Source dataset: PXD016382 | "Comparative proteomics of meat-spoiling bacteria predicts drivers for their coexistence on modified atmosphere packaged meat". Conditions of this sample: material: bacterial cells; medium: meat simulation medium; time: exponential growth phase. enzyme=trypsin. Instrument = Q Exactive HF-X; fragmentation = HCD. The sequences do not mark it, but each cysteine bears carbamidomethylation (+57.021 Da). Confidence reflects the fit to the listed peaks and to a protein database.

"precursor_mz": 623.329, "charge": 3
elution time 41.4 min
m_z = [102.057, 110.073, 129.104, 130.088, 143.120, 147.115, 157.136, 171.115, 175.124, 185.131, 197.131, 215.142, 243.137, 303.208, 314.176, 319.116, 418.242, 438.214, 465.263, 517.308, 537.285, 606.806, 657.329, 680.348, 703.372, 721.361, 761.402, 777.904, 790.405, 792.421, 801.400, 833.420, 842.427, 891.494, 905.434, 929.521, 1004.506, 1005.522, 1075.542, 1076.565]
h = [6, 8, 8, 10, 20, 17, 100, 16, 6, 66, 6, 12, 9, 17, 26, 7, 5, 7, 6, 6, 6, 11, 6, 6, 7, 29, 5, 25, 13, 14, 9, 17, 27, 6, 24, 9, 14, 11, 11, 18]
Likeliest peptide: ALELGATHAVN[+0.9840]SGEVDGVK, 0.99
PTMs: deamidation on N11 | Molecular formula: C79H130N22O30 | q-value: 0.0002 | Protein: Butanediol dehydrogenase (bdhA, A0A1D2L4Z9) | Protein's organism: Brochothrix thermosphacta
Labelled peaks:
m/z 102.057: imm. E
m/z 110.073: imm. H
m/z 129.104: y(1)-H2O
m/z 130.088: y(1)-NH3
m/z 143.120: internal LG-CO
m/z 147.115: y(1)
m/z 157.136: a(2)
m/z 171.115: internal LG
m/z 185.131: b(2)
m/z 215.142: internal LE-CO
m/z 243.137: internal LE
m/z 303.208: y(3)
m/z 314.176: b(3)
m/z 517.308: y(5)
m/z 606.806: y(12)++
m/z 657.329: y(13)++
m/z 703.372: y(7)
m/z 721.361: y(15)++
m/z 777.904: y(16)++
m/z 790.405: y(8)
m/z 833.420: y(17)-H2O++
m/z 842.427: y(17)++
m/z 905.434: y(9)
m/z 1004.506: y(10)
m/z 1075.542: y(11)